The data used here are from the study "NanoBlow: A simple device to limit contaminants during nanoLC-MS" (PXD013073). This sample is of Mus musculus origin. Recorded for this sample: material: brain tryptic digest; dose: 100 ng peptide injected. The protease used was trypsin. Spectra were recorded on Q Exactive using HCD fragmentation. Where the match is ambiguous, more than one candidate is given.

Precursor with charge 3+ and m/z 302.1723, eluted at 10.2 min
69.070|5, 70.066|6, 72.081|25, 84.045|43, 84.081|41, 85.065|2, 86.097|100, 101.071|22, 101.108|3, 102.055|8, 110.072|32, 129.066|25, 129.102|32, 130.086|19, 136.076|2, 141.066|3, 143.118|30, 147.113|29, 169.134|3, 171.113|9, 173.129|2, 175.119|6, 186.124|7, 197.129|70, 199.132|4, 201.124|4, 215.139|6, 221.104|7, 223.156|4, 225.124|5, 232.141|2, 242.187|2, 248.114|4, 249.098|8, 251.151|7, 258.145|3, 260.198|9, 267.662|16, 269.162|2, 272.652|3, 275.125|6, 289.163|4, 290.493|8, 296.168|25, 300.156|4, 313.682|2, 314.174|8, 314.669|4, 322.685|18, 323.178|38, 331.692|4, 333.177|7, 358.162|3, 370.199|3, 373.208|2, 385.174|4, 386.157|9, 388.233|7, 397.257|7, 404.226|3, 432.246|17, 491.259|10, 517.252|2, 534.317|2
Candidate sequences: {"EIQHHLK": "98%"}
Modifications: none; Theoretical neutral mass: 903.4926 Da; Precursor mass error: +2.7 ppm; Backbone bonds with an ion: 6 of 6; Measured neutral mass: 903.495 Da; Residues the ladder does not order: none
Explained peaks: L/I immonium at 86.097 | E-H2O immonium at 84.045 | K-NH3 immonium at 84.081 | y5-NH3^2 at 323.178 | y1-H2O at 129.102 | H immonium at 110.072 | y1 at 147.113 | precursor-H2O^3 at 296.168 | Q immonium at 101.071 | y1-NH3 at 130.086 | y4^2 at 267.662 | y2 at 260.198 | a1 at 102.055 | y3 at 397.257 | y6^2 at 388.233 | a2 at 215.139 | b2-H2O at 225.124 | y5^2 at 331.692 | y3^2 at 199.132 | K immonium at 101.108 | y4 at 534.317 | y2-H2O at 242.187